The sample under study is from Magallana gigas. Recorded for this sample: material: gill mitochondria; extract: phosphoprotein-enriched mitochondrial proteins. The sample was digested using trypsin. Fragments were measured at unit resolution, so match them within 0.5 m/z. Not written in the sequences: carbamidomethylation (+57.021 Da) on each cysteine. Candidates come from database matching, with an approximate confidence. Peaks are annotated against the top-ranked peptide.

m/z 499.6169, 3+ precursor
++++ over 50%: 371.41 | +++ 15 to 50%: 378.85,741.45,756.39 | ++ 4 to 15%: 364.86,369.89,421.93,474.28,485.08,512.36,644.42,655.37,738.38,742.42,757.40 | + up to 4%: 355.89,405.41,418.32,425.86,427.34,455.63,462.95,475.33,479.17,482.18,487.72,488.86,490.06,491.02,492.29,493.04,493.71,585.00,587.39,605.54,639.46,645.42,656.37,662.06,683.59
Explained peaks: 474.28 y3, 587.39 y4, 644.42 y5, 741.45 y6, 371.41 y6 2+, 421.93 y7 2+, 655.37 b6, 756.39 b7, 378.85 b7 2+, 427.34 b8 2+, 512.36 b10 2+, 738.38 b7-H2O, 369.89 b7-H2O 2+, 475.33 y3 M+1, 645.42 y5 M+1, 656.37 b6 M+1, 742.42 y6 M+1, 757.40 b7 M+1
Top candidate: FGHTLVTPGLWLR
Est. probability: 0.99
Precursor error: -0.7 ppm
Explained intensity: 78%
Order not shown by the fragments: F1-V6, W11-R13